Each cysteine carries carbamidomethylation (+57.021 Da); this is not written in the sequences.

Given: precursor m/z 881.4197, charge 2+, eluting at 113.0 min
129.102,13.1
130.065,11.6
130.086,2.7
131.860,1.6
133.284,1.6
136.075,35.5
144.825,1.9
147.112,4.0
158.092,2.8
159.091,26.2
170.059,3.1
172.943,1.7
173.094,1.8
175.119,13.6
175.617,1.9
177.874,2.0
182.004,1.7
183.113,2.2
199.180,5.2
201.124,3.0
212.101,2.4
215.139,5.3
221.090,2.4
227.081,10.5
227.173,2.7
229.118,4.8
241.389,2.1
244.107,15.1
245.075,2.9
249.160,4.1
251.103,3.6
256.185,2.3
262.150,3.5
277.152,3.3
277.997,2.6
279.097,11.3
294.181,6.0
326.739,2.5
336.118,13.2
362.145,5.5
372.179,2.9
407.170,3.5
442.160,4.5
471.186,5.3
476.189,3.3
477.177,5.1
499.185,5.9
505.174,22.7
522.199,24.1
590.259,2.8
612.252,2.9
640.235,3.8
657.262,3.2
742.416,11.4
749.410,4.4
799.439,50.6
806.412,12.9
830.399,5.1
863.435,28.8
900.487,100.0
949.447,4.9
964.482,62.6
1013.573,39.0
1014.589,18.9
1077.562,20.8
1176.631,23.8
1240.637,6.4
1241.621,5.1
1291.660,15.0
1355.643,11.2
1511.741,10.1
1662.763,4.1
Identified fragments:
| m/z | ion |
|---|---|
| 175.119 | y1 |
| 262.150 | y2 |
| 749.410 | y7 |
| 806.412 | y8 |
| 863.435 | y9 |
| 964.482 | y10 |
| 1077.562 | y11 |
| 1240.637 | y12 |
| 1355.643 | y13 |
| 244.107 | b2 |
| 407.170 | b3 |
| 522.199 | b4 |
| 158.092 | y1-NH3 |
| 742.416 | y8-CH4SO |
| 799.439 | y9-CH4SO |
| 900.487 | y10-CH4SO |
| 1013.573 | y11-CH4SO |
| 1176.631 | y12-CH4SO |
| 1291.660 | y13-CH4SO |
| 1511.741 | y15-CH4SO |
| 336.118 | internal GYD |
| 442.160 | internal YDY |
| 136.075 | imm Y |
| 159.091 | imm W |
Match: WGYDYITGGGGM[Oxidation]LLSR
Probability correct: 99%
Could also be: none in contention
Chemical formula: C79H116N20O24S; Theoretical neutral mass: 1760.8192 Da; Matched intensity: 70%; Cleavages seen: 10 of 15; Source protein: B3GALTL (MEDL_43662, A0A8S3TAM0); Residues: 370-385; Observed mass: 1760.825 Da; Stretches of unproven order: W1-G2, G10-L14

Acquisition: Sample from Mytilus edulis. Recorded for this sample: material: digestive gland mitochondria; extract: phosphoprotein enrichment; treatment: normoxic control. The proteins had been digested by trypsin. The peptides were measured on Q Exactive.